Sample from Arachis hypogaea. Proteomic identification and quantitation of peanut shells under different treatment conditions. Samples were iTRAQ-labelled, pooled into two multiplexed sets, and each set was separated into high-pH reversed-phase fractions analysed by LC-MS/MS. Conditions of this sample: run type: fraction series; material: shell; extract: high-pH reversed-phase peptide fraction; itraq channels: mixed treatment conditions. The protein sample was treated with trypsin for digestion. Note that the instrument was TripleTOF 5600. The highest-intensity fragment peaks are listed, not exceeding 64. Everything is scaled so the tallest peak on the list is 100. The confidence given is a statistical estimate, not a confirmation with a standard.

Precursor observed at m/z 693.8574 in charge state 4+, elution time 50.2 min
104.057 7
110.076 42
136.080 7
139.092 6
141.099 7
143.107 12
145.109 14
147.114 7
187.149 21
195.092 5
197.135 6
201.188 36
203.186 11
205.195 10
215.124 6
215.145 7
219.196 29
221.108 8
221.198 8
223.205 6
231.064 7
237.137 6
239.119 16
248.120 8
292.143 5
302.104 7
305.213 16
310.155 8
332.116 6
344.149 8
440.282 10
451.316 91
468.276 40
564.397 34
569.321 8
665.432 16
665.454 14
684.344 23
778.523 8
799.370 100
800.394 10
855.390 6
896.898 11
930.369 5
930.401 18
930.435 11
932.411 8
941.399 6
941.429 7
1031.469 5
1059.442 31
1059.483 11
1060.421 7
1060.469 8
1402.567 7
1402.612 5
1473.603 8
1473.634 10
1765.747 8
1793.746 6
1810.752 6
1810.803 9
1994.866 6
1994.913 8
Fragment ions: 799.370: b4; 451.316: y1; 468.276: b1; 564.397: y2; 1059.442: b6; 684.344: b3; 930.401: b5; 305.213: whole tag; 665.454: y3; 896.898: b13-H2O++; 1473.634: b10; 440.282: a1; 1810.803: b13; 569.321: b2; 1994.913: b15; 778.523: y4; 932.411: b14-H2O++; 941.429: b14++; 855.390: b12++; 1402.612: b9
Best match: [iTRAQ8plex]-YTDDMELDDAVHTAILTLK[iTRAQ8plex] (99%)
PTMs: an iTRAQ 8-plex tag on the N-terminus and an iTRAQ 8-plex tag on K19; Molecular formula: C108[13C]14H198N28[15N]2O40S; Calculated mass: 2771.4513 Da; Precursor mass error: -18.3 ppm; Explained intensity: 51%; Bond coverage: 15 of 18; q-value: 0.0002; Measured neutral mass: 2771.400 Da; Residues the ladder does not order: L7-D9, V11-H12